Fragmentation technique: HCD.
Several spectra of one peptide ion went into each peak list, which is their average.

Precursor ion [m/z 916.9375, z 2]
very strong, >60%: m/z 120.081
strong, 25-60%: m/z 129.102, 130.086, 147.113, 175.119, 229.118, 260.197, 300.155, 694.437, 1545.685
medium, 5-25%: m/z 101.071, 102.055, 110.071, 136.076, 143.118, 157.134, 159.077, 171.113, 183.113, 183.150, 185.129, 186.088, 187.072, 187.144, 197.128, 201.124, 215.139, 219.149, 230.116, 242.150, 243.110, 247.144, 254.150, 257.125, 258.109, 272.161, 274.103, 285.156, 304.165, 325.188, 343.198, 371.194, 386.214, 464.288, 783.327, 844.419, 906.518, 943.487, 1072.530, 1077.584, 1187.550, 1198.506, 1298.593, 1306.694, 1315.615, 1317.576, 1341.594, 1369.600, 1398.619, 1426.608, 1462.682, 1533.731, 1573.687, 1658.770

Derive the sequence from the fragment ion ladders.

The precursor appears at m/z 916.9375 with charge 2+; its neutral mass is 1831.860 Da.

y series, C-terminal residue first, counted from water plus a proton (19.018):
y1 147.113: +128.095 = K
y2 260.197: +113.084 = L/I
y4 464.288: +204.091 = tentatively F + G, order unknown
y 844.419: +380.131 = residues left unassigned
y 943.487: +99.068 = V
y 1072.530: +129.043 = E
y 1187.550: +115.020 = D
y 1315.615: +128.065 = Q
y 1462.682: +147.067 = F
y 1533.731: +71.049 = A
From the end of the y ladder to the whole peptide (MH+): 299.14 = residues left unassigned

The b series goes from the N-terminus, and its starting value is a proton (1.007):
b2 229.118: +228.111 = tentatively D + L/I, or E + V, or M + P, order unknown
b3 300.155: +71.037 = A
b4 371.194: +71.039 = A
b 1369.600: +998.406 = residues left unassigned
b 1426.608: +57.008 = G
b 1573.687: +147.079 = F
Gap between the last b ion and the whole peptide (MH+, less water): 241.17 = tentatively K + L/I, order unknown

Reading, N- to C-terminus: [gap 228.111]AAFQDEV[gap 380.131]GFLK (unresolved stretches are given as masses). I and L are not distinguished.

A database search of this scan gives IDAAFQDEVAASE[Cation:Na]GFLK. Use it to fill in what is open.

ID weighs 228.111, for the gap of 228.111.
AASE[Cation:Na] weighs 380.131, for the gap of 380.131.
The peptide's calculated mass is 1831.860 Da.

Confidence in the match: 99%
Identified fragments: 147.113 (y1); 260.197 (y2); 464.288 (y4); 844.419 (y8); 943.487 (y9); 1072.530 (y10); 1187.550 (y11); 1315.615 (y12); 1462.682 (y13); 1533.731 (y14); 229.118 (b2); 300.155 (b3); 371.194 (b4); 1369.600 (b13); 1426.608 (b14); 1573.687 (b15); 129.102 (y1-H2O); 130.086 (y1-NH3); 1298.593 (y12-NH3); 201.124 (a2); 272.161 (a3); 343.198 (a4); 1341.594 (a13); 1398.619 (a14); 1545.685 (a15); 143.118 (internal VA-CO); 159.077 (internal AS); 171.113 (internal VA); 187.072 (internal DA); 230.116 (internal AAS); 242.150 (internal VAA); 258.109 (internal DAA); 101.071 (imm. Q); 102.055 (imm. E); 120.081 (imm. F)